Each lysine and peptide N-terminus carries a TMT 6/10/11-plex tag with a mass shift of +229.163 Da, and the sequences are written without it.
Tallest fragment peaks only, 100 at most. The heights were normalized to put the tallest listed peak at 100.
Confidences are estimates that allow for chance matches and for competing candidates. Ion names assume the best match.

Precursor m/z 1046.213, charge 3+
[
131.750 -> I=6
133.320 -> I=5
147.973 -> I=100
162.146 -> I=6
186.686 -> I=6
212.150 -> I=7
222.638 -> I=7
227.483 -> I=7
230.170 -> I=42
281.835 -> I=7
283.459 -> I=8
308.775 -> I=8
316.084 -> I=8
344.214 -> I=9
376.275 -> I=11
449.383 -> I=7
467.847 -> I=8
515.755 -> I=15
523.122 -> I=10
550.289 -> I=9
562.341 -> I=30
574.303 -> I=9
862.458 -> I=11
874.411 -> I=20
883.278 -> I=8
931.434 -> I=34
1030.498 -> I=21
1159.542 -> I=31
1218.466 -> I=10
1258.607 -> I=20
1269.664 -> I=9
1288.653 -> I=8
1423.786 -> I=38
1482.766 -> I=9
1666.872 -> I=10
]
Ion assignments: 376.275 y1 +K; 562.341 y3 +GE; 1423.786 y8; 1666.872 y10 +NE; 344.214 b1 +N; 574.303 b3 +ET; 874.411 b7; 931.434 b8 +G; 1030.498 b9 +V; 1159.542 b10 +E; 1258.607 b11 +V; 230.170 intact tag
Peptide matches:
1. NETGGGEGVEVLVNEPYEKDGEK - 99%
Modifications: only the fixed ones | Intensity explained: 50% | Observed mass: 3135.617 Da

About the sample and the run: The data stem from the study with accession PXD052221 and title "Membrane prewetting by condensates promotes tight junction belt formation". The specimen is from Canis lupus familiaris. The sample: strain: MDCK-II. Cleavage enzyme: trypsin. MS instrument: Orbitrap Fusion Lumos.